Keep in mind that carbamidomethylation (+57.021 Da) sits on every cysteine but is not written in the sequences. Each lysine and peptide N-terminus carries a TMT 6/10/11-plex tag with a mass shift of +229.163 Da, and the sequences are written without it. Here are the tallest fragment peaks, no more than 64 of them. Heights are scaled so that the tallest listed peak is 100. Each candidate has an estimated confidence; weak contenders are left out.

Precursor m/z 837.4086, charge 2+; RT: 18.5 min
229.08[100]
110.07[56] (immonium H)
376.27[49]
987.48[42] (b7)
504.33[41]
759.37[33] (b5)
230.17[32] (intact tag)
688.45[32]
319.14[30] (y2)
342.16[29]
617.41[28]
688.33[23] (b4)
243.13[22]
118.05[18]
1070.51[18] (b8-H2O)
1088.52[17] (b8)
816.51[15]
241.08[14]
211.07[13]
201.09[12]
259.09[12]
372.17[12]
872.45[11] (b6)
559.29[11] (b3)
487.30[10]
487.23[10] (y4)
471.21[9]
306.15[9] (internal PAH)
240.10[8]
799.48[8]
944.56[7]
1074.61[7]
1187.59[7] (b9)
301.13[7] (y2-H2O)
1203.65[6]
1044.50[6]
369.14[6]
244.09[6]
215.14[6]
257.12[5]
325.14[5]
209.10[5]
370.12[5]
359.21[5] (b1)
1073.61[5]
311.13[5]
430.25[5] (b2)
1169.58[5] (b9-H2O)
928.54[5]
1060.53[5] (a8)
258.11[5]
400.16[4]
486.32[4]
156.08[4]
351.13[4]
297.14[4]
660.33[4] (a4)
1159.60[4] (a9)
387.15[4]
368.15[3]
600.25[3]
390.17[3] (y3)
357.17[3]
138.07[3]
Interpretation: EAEEALDTVPAHY (prob. 0.99)
Calculated mass: 1672.8147 Da
Precursor mass error: -7.2 ppm
Intensity explained: 38%
Precursor neutral mass: 1672.803 Da

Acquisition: They suggest casein labelled with tandem mass tags (TMT) and measured in four runs, possibly as a method or standard test. Protein digestion was performed with trypsin. The peptide ions were fragmented by HCD.